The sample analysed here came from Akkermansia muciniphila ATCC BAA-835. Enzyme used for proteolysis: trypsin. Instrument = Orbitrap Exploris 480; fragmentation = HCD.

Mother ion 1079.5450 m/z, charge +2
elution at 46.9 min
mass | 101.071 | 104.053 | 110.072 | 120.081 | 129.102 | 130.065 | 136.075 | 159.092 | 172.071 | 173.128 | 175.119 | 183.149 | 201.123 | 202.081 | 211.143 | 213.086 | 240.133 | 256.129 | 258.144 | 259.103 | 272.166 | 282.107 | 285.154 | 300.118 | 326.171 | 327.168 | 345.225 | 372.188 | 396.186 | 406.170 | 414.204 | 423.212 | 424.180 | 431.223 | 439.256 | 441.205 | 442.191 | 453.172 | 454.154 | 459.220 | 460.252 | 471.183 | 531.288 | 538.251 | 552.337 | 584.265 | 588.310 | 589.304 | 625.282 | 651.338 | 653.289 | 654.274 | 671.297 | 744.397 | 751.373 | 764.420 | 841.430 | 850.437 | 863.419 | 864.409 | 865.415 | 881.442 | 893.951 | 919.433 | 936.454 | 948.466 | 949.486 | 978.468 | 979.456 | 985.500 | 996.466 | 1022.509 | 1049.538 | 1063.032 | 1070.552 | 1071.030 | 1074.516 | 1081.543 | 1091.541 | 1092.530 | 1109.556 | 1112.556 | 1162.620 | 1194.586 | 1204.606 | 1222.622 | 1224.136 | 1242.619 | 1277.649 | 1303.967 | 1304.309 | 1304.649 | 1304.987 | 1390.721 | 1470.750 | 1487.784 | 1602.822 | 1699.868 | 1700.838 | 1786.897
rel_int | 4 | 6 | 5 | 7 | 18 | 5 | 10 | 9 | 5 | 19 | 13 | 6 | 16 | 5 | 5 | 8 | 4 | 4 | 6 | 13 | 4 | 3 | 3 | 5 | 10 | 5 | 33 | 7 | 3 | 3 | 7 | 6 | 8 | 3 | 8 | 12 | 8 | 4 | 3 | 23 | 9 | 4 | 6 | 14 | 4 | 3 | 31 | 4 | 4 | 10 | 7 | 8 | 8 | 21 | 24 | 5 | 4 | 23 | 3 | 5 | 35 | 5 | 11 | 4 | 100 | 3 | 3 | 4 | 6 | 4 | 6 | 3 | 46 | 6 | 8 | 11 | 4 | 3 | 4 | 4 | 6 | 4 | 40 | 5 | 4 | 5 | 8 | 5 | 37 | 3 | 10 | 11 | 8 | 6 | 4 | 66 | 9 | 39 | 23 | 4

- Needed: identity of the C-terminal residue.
  It is arginine (R).

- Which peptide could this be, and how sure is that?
  SLGNSPDPLDLIANYGADGLR
Match confidence: 0.99

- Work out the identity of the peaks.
  y9 936.454; y14 1487.784; y10 1049.538; y11 1162.620; y16 1699.868; y12 1277.649; y8 865.415; y3 345.225; y6 588.310; y7 751.373; b5 459.220; y16++ 850.437; y14++ 744.397; a2 173.128; b2 201.123; int. PDPLD 538.251; int. GNS 259.103; y1 175.119; b5-H2O 441.205; precursor-NH3++ 1071.030; y17++ 893.951; imm. Y 136.075; int. DPL 326.171; int. PDPLDL 651.338; y15 1602.822; y4 460.252; b7 671.297; b5-NH3 442.191; int. PLDL 439.256; b7-NH3 654.274; int. PD 213.086; b4 372.188; b7-H2O 653.289; int. PL-CO 183.149; y13 1390.721; b11 1109.556; b10 996.466; y5 531.288; b3 258.144; b9-NH3 864.409; b9 881.442; int. SPD 300.118; b12 1222.622; int. GN 172.071; int. NS 202.081; int. PL 211.143; y17 1786.897; b11-NH3 1092.530; b11-H2O 1091.541; int. PLDLI 552.337; y14-NH3 1470.750; b3-H2O 240.133; y9-NH3 919.433; y16-H2O++ 841.430; int. LGN 285.154; b9-H2O 863.419; int. ANYG 406.170; int. SPD-H2O 282.107; a5 431.223